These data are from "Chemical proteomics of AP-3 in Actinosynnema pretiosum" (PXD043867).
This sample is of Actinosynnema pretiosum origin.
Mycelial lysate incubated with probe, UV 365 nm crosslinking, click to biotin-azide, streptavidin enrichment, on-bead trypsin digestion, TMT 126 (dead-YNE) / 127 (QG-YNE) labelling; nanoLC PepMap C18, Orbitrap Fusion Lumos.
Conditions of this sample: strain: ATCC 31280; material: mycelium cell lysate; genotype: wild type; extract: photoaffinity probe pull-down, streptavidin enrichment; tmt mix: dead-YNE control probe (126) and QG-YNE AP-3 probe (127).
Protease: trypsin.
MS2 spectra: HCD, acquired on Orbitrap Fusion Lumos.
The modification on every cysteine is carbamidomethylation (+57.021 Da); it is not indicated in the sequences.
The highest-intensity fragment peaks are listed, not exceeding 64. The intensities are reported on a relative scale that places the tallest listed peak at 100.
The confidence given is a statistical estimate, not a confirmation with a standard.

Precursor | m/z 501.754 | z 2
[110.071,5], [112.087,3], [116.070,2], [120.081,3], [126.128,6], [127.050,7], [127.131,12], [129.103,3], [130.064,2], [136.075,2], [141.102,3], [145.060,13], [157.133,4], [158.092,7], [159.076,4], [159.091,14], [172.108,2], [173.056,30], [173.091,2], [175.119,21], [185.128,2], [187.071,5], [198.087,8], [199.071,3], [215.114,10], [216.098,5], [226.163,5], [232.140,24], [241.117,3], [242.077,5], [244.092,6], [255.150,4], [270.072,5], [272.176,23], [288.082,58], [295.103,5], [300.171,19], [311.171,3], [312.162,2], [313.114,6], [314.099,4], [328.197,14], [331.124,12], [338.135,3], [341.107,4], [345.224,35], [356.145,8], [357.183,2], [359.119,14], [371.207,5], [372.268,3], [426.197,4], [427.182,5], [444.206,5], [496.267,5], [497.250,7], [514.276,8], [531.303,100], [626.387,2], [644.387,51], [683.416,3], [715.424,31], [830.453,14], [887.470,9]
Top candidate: DGDALWLGR [high]
Modified residues: none; Calculated mass: 1001.4930 Da; Matched intensity: 78%; Backbone bonds with an ion: 8 of 8; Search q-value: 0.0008; Protein's organism: Actinosynnema pretiosum; Neutral mass: 1001.493 Da; Residues the ladder does not order: none
Labelled peaks:
112.087	imm R-NH3
145.060	a2
157.133	int. AL-CO
158.092	y1-NH3
159.076	int. DA-CO
159.091	imm W
173.056	b2
175.119	y1
185.128	int. AL
187.071	int. DA
215.114	y2-NH3
232.140	y2
244.092	int. GDA
270.072	b3-H2O
272.176	int. LW-CO
288.082	b3
300.171	int. LW
328.197	y3-NH3
331.124	a4
341.107	b4-H2O
345.224	y3
359.119	b4
371.207	int. ALW
514.276	y4-NH3
531.303	y4
644.387	y5
715.424	y6
830.453	y7
887.470	y8